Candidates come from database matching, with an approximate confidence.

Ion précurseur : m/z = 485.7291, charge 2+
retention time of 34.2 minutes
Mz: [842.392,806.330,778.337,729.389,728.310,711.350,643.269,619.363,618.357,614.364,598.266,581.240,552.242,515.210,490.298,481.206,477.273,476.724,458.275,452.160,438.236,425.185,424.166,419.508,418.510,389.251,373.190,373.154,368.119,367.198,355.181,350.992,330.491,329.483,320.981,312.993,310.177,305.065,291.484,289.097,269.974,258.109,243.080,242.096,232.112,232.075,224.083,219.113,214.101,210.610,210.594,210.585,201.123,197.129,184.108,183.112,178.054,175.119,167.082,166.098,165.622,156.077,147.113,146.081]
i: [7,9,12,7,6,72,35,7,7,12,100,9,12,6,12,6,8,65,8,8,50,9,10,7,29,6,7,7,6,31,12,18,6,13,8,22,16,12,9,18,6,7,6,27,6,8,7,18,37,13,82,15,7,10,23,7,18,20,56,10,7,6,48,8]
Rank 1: QMIC(+57.02)AGYK
Confidence in the match: 99%
PTMs: carbamidomethylation on C4; Chemical formula: C41H67N11O12S2; Mass error: +2.5 ppm; Explained intensity: 47%; Cleavages seen: 7 of 7; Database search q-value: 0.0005; Species: Mus musculus; Order taken from the database: none
Ion assignments: 147.113 y1; 232.075 int. C(+57.02)A; 232.112 a2; 242.096 b2-H2O; 243.080 b2-NH3; 289.097 int. C(+57.02)AG; 310.177 y2; 355.181 b3-H2O; 367.198 y3; 373.190 b3; 438.236 y4; 452.160 int. C(+57.02)AGY; 476.724 precursor-H2O 2+; 515.210 b4-H2O; 581.240 y5-NH3; 598.266 y5; 643.269 b6-H2O; 711.350 y6; 806.330 b7-H2O; 842.392 y7

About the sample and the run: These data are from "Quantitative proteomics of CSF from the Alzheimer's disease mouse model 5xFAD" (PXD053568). The biological source of the sample is Mus musculus. Sample conditions: material: cerebrospinal fluid. Proteolytic enzyme: trypsin. Instrument: Q Exactive HF, HCD.